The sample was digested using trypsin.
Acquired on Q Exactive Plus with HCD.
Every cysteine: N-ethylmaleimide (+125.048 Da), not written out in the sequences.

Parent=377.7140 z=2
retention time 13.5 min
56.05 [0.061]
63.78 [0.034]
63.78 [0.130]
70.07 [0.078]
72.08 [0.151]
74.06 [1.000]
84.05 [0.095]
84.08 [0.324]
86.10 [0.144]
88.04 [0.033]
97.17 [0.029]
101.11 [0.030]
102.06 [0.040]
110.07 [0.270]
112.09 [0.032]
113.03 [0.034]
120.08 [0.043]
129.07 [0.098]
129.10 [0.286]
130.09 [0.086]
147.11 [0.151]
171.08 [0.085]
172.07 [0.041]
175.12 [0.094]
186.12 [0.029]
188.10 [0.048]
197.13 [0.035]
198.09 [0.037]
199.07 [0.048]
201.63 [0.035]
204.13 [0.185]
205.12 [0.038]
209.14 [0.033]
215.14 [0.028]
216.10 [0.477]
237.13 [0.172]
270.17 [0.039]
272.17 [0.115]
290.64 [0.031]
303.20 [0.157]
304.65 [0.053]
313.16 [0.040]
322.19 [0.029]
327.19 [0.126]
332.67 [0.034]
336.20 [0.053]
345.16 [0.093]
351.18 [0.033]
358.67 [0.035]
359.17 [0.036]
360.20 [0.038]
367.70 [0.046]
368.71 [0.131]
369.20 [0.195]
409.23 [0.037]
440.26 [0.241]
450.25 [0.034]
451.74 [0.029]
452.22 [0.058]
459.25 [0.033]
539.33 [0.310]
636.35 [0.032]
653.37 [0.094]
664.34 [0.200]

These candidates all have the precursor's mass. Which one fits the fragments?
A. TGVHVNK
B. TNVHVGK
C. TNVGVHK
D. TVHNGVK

Selected: B, TNVHVGK. Number of matched b and y ions: 3 for A, 10 for B, 7 for C and 5 for D.

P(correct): 99%
What each peak is: 72.08: Imm-V, 74.06: a(1), 84.08: Imm-K-NH3, 101.11: Imm-K, 110.07: Imm-H, 129.10: y(1)-H2O, 130.09: y(1)-NH3, 147.11: y(1), 186.12: y(2)-H2O, 188.10: a(2), 198.09: b(2)-H2O, 199.07: b(2)-NH3, 204.13: y(2), 209.14: internal VH-CO, 216.10: b(2), 237.13: internal VH, 270.17: y(5)(2+), 303.20: y(3), 327.19: y(6)(2+), 336.20: internal VHV, 351.18: internal NVH, 368.71: parent-H2O(2+), 369.20: parent-NH3(2+), 440.26: y(4), 450.25: internal NVHV, 452.22: b(4), 539.33: y(5), 636.35: y(6)-NH3, 653.37: y(6)